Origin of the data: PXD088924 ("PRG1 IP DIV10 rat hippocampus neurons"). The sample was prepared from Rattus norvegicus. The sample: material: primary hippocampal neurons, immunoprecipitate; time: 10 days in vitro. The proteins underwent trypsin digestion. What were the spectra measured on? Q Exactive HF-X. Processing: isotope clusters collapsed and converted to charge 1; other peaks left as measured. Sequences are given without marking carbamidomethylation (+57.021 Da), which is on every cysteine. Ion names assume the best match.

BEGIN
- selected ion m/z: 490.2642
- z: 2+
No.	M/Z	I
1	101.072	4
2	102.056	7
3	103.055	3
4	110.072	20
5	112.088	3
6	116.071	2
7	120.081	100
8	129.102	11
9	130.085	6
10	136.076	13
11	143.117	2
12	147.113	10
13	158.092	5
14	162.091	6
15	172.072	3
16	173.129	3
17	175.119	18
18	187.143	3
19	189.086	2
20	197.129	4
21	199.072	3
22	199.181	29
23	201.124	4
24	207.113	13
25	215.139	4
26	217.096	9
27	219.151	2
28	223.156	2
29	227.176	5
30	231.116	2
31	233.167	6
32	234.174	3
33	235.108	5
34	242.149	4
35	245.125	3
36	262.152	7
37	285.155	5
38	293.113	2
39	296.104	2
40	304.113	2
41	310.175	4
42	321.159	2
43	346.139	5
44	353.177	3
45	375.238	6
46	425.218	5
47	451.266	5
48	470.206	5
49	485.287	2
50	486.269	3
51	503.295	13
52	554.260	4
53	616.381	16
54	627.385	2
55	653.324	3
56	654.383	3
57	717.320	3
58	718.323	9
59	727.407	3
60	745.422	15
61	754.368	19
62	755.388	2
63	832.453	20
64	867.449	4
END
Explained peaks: y1 +R 175.119; y2 +S 262.152; y3 +L 375.238; y4 +Q 503.295; y5 +I 616.381; y6 +E 745.422; y7 +S 832.453; b2 +FS 235.108; y1-17 158.092; y2-17 245.125; y4-18 485.287; y4-17 486.269; y6-18 727.407; b2-18 217.096; b3-18 346.139; a2 207.113; internal LS-28 173.129; internal LS 201.124; internal IQ 242.149; Imm-Q 101.072; Imm-E 102.056; Imm-R-17 112.088; Imm-F 120.081
Best candidate: FSEIQLSR
Reliability: very strong, 99%
Mods: none
Molecular formula: C43H70N12O14
Theoretical neutral mass: 978.5134 Da
Intensity explained: 54%
Source protein: Monofunctional C1-tetrahydrofolate synthase, mitochondrial (Mthfd1l, B2GUZ3)
Neutral mass: 978.514 Da